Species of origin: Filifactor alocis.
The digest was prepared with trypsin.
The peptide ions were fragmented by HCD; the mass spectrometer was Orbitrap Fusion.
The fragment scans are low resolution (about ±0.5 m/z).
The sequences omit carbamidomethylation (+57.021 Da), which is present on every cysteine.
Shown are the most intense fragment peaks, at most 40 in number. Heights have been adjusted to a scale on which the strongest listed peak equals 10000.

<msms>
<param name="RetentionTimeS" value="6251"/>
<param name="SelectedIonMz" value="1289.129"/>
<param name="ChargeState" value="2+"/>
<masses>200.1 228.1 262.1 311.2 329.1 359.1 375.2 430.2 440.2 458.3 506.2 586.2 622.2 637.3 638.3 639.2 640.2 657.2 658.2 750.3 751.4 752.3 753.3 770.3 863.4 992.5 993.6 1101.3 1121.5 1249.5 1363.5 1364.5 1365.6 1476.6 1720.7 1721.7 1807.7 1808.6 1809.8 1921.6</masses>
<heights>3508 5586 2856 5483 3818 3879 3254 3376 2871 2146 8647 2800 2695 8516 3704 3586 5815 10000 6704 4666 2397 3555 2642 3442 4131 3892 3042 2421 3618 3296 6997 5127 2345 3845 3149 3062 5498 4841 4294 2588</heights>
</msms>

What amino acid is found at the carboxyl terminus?
Lysine, K.

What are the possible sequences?
  NLTEQAISDEINQEELLMMLDK - very strong, 99%

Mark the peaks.
262.1 → y2
375.2 → y3
506.2 → y4
637.3 → y5
750.3 → y6
863.4 → y7
992.5 → y8
1121.5 → y9
1249.5 → y10
1363.5 → y11
1476.6 → y12
1720.7 → y14
1807.7 → y15
228.1 → b2
329.1 → b3
458.3 → b4
586.2 → b5
657.2 → b6
770.3 → b7
1101.3 → b10
440.2 → b4-H2O
640.2 → b6-NH3
752.3 → b7-H2O
200.1 → a2
430.2 → a4
638.3 → y5 13C
751.4 → y6 13C
993.6 → y8 13C
1364.5 → y11 13C
1721.7 → y14 13C
1808.6 → y15 13C

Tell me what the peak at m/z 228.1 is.
m/z 228.1 is identified as b2, representing the first 2 residues (NL), charge 1+.

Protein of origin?
TRAP transporter, 4TM/12TM fusion protein (HMPREF0389_00702, D6GPS9), residues 11 to 32.

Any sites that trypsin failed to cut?
Zero missed sites.